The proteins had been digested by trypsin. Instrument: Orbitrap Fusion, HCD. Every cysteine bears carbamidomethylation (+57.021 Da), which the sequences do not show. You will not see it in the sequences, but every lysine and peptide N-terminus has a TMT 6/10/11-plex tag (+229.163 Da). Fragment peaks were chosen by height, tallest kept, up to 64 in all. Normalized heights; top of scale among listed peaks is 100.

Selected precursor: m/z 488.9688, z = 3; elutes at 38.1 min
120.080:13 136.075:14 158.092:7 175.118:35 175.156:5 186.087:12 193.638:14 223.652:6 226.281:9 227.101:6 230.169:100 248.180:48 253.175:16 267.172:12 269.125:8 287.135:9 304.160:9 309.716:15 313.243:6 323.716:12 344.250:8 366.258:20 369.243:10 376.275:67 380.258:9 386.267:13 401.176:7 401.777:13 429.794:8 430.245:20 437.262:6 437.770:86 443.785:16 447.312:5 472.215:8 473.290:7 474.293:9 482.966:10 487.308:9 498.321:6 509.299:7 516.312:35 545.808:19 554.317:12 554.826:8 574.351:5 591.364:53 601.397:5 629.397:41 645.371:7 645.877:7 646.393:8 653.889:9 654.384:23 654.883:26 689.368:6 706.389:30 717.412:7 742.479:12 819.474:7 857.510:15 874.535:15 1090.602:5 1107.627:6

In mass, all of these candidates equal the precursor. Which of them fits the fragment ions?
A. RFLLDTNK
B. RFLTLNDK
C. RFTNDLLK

It's A: RFLLDTNK. Number of matched b and y ions: 11 for A, 6 for B and 4 for C.

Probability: 0.99
Ions assigned:
120.080 immonium F
193.638 b1++
230.169 intact tag
267.172 b2++
323.716 b3++
376.275 y1+
380.258 b4++
386.267 b1+
437.770 b5++
473.290 y2-NH3+
482.966 prec-H2O+++
516.312 b2-NH3+
591.364 y3+
629.397 b3-NH3+
689.368 y4-NH3+
706.389 y4+
742.479 b4-NH3+
819.474 y5+
857.510 b5-NH3+
874.535 b5+